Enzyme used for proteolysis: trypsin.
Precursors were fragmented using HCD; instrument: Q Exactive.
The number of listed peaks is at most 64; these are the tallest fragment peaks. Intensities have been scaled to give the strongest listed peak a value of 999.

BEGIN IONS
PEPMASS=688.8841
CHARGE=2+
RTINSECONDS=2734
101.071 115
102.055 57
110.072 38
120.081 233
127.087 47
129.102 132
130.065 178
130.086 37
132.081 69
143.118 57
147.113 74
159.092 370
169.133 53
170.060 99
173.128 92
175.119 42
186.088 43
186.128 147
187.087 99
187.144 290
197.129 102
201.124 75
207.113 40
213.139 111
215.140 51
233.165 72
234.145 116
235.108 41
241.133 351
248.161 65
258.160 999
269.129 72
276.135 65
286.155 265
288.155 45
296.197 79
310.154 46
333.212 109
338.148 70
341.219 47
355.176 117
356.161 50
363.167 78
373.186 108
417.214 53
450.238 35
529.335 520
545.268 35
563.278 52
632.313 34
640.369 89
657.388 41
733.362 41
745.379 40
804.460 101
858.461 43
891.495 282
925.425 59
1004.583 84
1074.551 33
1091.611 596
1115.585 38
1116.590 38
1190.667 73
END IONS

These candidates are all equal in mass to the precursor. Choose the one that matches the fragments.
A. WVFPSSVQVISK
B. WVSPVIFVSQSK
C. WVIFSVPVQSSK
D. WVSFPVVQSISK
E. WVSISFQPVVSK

Selected: E, WVSISFQPVVSK.

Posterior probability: 0.99
Identified fragments: 147.11 [y1+], 234.15 [y2+], 333.21 [y3+], 529.34 [y5+], 657.39 [y6+], 804.46 [y7+], 891.50 [y8+], 1004.58 [y9+], 1091.61 [y10+], 1190.67 [y11+], 286.16 [b2+], 373.19 [b3+], 129.10 [y1-H2O+], 130.09 [y1-NH3+], 640.37 [y6-NH3+], 355.18 [b3-H2O+], 258.16 [a2+], 169.13 [internal-PV-CO], 173.13 [internal-SI-CO], 197.13 [internal-PV], 201.12 [internal-SI], 207.11 [internal-SF-CO], 235.11 [internal-SF], 276.14 [internal-FQ], 288.16 [internal-SIS], 296.20 [internal-PVV], 363.17 [internal-SFQ], 101.07 [Imm-Q], 120.08 [Imm-F], 159.09 [Imm-W]